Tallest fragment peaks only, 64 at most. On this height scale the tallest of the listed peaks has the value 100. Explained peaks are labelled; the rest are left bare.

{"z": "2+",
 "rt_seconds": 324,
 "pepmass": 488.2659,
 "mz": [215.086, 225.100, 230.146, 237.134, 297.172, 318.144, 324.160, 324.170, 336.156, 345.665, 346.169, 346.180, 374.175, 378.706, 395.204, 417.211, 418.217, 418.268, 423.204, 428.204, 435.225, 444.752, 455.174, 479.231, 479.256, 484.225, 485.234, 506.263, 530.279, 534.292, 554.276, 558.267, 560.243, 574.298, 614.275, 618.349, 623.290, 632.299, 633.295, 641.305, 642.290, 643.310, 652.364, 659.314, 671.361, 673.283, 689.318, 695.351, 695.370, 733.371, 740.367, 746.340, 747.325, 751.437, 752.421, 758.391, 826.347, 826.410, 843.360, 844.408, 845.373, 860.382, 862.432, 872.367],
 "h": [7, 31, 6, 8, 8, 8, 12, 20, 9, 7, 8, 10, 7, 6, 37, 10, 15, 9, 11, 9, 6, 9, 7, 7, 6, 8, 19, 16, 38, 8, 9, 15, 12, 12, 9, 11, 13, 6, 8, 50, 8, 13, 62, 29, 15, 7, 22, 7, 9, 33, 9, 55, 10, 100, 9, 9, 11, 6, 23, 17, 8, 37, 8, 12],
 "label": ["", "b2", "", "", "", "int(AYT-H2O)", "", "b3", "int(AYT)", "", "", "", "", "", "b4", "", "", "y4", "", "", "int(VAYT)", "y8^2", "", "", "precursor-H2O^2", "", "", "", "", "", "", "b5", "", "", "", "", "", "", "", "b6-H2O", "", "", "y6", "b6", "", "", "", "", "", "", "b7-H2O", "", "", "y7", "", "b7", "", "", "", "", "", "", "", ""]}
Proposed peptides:
1. SHVAYTVAK | 99%
Modifications: none; Formula: C44H70N12O13; Theoretical neutral mass: 974.5185 Da; Mass error: -1.3 ppm; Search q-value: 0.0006; Precursor neutral mass: 974.517 Da

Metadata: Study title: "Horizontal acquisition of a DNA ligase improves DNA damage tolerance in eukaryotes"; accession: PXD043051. In terms of species, the sample is from Adineta vaga. Sample details: material: whole animal soluble protein extract. Protein digestion was performed with trypsin. The spectra were recorded on timsTOF Pro.